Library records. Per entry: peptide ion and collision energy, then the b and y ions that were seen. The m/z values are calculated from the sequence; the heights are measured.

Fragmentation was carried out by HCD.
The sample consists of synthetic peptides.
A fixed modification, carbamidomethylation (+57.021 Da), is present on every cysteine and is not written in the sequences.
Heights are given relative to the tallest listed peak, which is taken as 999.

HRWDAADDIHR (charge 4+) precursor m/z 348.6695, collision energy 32
```
(147.587 40) b2++
(156.593 280) y2++
(175.119 529) y1
(213.135 150) y3++
(240.627 10) b3++
(270.648 40) y4++
(294.167 240) b2
(298.140 879) b4++
(312.178 999) y2
(328.162 30) y5++
(333.659 330) b5++
(363.680 20) y6++
(369.178 210) b6++
(425.262 120) y3
(426.691 390) b7++
(480.247 20) b3
(484.204 170) b8++
(540.289 100) y4
(595.274 250) b4
(655.316 80) y5
(666.311 210) b5
(726.353 40) y6
(737.348 70) b6
(852.375 80) b7
(967.402 40) b8
```

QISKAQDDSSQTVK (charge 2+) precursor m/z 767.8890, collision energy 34
```
(147.113 196) y1
(242.150 109) b2
(329.182 70) b3
(347.229 128) y3
(440.206 170) y8++
(562.320 60) y5
(771.400 999) b7
(886.427 125) b8
```

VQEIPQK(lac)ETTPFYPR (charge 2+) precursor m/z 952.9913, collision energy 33
```
(175.119 49) y1
(228.134 479) b2
(272.172 118) y2
(357.177 677) b3
(435.235 35) y3
(470.261 43) b4
(582.303 7) y4
(669.838 11) y10++
(679.356 205) y5
(718.364 155) y11++
(774.906 12) y12++
(780.404 58) y6
(881.452 113) y7
(895.488 6) b7
(1010.494 155) y8
(1210.610 136) y9
(1338.669 40) y10
(1435.722 999) y11
(1548.806 39) y12
(1677.848 43) y13
```

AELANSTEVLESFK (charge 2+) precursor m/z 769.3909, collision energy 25
```
(147.113 50) y1
(201.087 659) b2
(294.181 60) y2
(314.171 649) b3
(381.213 230) y3
(385.208 270) b4
(499.251 90) b5
(510.256 200) y4
(577.290 60) y10++
(586.283 70) b6
(612.809 20) y11++
(623.340 190) y5
(669.351 310) y12++
(687.331 10) b7
(722.408 170) y6
(733.872 30) y13++
(816.373 20) b8
(851.451 230) y7
(915.442 40) b9
(952.499 420) y8
(1028.526 30) b10
(1039.531 529) y9
(1153.573 999) y10
(1157.568 30) b11
(1224.611 679) y11
(1337.695 230) y12
```

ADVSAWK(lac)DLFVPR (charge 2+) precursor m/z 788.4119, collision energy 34
```
(175.119 381) y1
(187.071 160) b2
(272.172 999) y2
(286.140 160) b3
(371.240 370) y3
(373.172 98) b4
(444.209 41) b5
(518.309 288) y4
(566.811 49) y8++
(630.288 54) b6
(631.393 490) y5
(746.420 626) y6
(830.404 29) b7
(945.431 28) b8
(946.536 685) y7
(1058.515 28) b9
(1132.615 822) y8
(1203.652 408) y9
(1290.684 466) y10
(1389.753 38) y11
```

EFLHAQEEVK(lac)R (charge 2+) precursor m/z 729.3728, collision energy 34
```
(175.119 223) y1
(277.118 189) b2
(375.235 36) y2
(390.202 13) b3
(428.203 10) b7++
(474.303 82) y3
(527.261 105) b4
(534.775 485) y8++
(591.317 96) y9++
(598.298 62) b5
(603.346 90) y4
(664.852 27) y10++
(726.357 18) b6
(732.389 165) y5
(855.400 25) b7
(860.447 400) y6
(931.484 999) y7
(984.442 19) b8
(1068.543 393) y8
(1083.510 24) b9
(1181.627 64) y9
```

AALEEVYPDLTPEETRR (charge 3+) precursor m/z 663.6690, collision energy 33
```
(143.081 170) b2
(175.119 130) y1
(256.166 220) b3
(385.208 90) b4
(394.206 80) y6++
(432.268 50) y3
(444.730 40) y7++
(501.272 629) y8++
(514.251 60) b5
(558.786 80) y9++
(561.310 40) y4
(607.312 999) y10++
(613.319 40) b6
(688.844 869) y11++
(690.353 60) y5
(738.378 609) y12++
(787.406 90) y6
(802.899 769) y13++
(867.421 639) y14++
(888.453 30) y7
(923.963 140) y15++
(959.481 20) y16++
(1001.537 40) y8
(1116.564 10) y9
(1213.617 50) y10
```

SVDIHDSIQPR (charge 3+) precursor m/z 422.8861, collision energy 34
```
(175.119 419) y1
(187.108 174) b2
(272.172 252) y2
(302.135 124) b3
(400.230 128) y3
(426.720 829) y7++
(483.262 52) y8++
(513.314 97) y4
(540.775 102) y9++
(590.309 23) y10++
(600.346 616) y5
(667.305 39) b6
(715.373 999) y6
(754.337 20) b7
(852.432 252) y7
```

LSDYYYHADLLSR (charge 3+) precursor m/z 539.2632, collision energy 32
```
(175.119 90) y1
(201.123 260) b2
(262.151 90) y2
(316.150 50) b3
(375.235 80) y3
(406.225 599) y7++
(487.756 410) y8++
(488.319 270) y4
(569.288 370) y9++
(603.346 300) y5
(650.820 509) y10++
(674.383 819) y6
(708.333 500) y11++
(751.849 999) y12++
(811.442 959) y7
(974.505 599) y8
(1128.463 30) b9
(1137.569 160) y9
(1241.547 20) b10
(1300.632 20) y10
```

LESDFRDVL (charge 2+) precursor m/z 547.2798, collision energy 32
```
(132.102 60) y1
(243.134 320) b2
(330.166 20) b3
(432.198 10) b7++
(502.298 40) y4
(649.367 689) y5
(764.394 110) y6
(851.426 999) y7
(863.389 80) b7
(962.458 150) b8
(980.468 330) y8
```

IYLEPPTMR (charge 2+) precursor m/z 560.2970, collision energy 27
```
(175.119 10) y1
(277.155 559) b2
(301.160 230) y5++
(390.239 140) b3
(407.207 10) y3
(503.755 20) y8++
(504.260 40) y4
(519.281 60) b4
(601.313 999) y5
(730.355 280) y6
(843.439 579) y7
(1006.503 90) y8
```

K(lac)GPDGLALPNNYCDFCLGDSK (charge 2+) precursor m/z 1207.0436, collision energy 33
```
(147.113 253) y1
(234.145 782) y2
(258.145 900) b2
(349.172 188) y3
(355.198 850) b3
(406.193 779) y4
(470.225 999) b4
(519.277 821) y5
(527.246 509) b5
(640.330 667) b6
(711.367 887) b7
(824.451 722) b8
(1378.540 365) y11
(1492.583 248) y12
```